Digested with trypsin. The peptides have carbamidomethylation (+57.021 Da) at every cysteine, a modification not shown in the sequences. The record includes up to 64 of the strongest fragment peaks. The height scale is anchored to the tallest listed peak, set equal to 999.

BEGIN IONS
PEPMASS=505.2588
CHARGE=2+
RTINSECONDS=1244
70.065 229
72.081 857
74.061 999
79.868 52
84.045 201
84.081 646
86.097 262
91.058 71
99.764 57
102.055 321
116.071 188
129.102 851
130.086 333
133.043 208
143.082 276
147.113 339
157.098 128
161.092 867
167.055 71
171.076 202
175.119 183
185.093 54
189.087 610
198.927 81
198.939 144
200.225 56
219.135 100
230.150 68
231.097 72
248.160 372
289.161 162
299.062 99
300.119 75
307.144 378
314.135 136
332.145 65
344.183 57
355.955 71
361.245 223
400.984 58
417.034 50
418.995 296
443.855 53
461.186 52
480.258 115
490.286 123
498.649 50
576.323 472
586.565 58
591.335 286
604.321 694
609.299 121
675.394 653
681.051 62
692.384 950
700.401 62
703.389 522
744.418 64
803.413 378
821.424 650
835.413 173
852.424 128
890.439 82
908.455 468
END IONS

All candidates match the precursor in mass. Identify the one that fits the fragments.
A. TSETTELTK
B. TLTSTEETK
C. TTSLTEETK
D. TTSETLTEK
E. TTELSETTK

Answer: A, TSETTELTK. Matched ions (b and y): 9 for A, 3 for B, 3 for C, 4 for D and 4 for E.

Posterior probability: 99%
Fragment matches:
74.061,a1
692.384,y6
161.092,a2
129.102,y1-18
821.424,y7
84.081,imm K-17
189.087,b2
908.455,y8
803.413,y7-18
248.160,y2
147.113,y1
130.086,y1-17
102.055,imm E
591.335,y5
86.097,imm L/I
361.245,y3
171.076,b2-18
84.045,imm E-18
314.135,internal ETT-18
490.286,y4
890.439,y8-18
300.119,b3-18
231.097,internal ET
230.150,y2-18
332.145,internal ETT
344.183,internal TEL
461.186,internal ETTE